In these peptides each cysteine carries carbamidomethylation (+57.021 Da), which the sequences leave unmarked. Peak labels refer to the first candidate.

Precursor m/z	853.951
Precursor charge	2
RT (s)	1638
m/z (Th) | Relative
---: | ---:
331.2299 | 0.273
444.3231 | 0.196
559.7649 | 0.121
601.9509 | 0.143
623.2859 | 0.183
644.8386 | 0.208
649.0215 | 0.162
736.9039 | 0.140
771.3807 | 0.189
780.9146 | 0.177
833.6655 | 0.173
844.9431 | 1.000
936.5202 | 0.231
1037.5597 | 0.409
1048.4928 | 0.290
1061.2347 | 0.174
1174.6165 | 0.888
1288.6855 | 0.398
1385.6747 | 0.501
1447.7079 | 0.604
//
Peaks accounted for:
  331.2299 y3
  444.3231 y4
  623.2859 b11-18^2+
  644.8386 y11^2+
  736.9039 y13^2+
  771.3807 b7
  844.9431 p-18^2+
  936.5202 y8
  1037.5597 y9
  1048.4928 b9
  1174.6165 y10
  1288.6855 y11
  1447.7079 b13
Likeliest peptide: FSALNHTNYSQLALK
Estimated probability: 99%
Modifications: none | Explained intensity: 78% | Bond coverage: 9 of 14 | Observed mass: 1705.887 Da

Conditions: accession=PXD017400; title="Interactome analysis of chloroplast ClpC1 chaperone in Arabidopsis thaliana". Organism: Arabidopsis thaliana. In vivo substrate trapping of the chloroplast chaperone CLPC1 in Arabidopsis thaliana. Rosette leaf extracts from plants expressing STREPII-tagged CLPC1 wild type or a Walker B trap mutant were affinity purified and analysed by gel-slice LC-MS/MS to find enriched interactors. Experimental condition: material: rosette leaf, StrepTactin affinity eluate. The protein sample was treated with trypsin for digestion. Acquisition instrument: Q Exactive.